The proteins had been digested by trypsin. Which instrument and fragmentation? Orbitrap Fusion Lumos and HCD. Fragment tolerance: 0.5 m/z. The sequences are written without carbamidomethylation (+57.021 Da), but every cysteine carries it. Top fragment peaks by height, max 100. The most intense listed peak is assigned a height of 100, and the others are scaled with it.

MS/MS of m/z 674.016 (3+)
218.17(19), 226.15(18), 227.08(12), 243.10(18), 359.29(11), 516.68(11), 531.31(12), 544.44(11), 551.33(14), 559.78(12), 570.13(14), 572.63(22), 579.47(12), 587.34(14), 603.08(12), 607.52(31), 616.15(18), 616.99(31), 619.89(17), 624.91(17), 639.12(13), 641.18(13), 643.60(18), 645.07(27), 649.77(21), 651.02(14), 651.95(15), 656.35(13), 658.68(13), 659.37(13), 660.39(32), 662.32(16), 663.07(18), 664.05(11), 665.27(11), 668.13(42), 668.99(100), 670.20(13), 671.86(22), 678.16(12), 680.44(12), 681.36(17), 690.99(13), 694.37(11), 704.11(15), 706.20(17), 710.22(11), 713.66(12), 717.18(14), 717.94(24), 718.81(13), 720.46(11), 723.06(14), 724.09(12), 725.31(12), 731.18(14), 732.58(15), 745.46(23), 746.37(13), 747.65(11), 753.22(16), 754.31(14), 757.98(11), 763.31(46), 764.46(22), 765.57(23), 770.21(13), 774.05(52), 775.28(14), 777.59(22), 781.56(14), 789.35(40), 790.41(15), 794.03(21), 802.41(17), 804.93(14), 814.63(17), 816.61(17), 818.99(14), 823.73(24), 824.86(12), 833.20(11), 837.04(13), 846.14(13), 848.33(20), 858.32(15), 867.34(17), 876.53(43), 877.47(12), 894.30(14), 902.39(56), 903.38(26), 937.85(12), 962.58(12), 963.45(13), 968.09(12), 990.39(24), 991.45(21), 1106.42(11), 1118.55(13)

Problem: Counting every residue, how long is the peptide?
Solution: Length: 18 residues.

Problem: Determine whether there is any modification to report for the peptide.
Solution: The answer is no.

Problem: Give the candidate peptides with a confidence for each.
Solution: ARFDSEGLNKLEEIEAAK
Conf.: 0.99

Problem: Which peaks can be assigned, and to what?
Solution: y8 (902.39), b7 (763.31), b8 (876.53), parent-H2O+++ (668.13), y7 (789.35), y6 (660.39), b11-H2O++ (607.52), y8 isotope (903.38), b9 (990.39), b13++ (745.46), b7 isotope (764.46), y2 (218.17), b6 (706.20), y7 isotope (790.41), b10 (1118.55), y5 (531.31), b8 isotope (877.47), b10++ (559.78)

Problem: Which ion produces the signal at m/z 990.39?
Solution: Assignment for m/z 990.39: b9, i.e. the first 9 residues (ARFDSEGLN), charge 1+.

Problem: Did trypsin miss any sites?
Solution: The count is 2, after R2 and K10.

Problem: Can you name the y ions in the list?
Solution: y2, y5, y6, y7 and y8.

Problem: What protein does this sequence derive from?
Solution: Myosin-3 (myo-3, P12844), residues 1386 to 1403.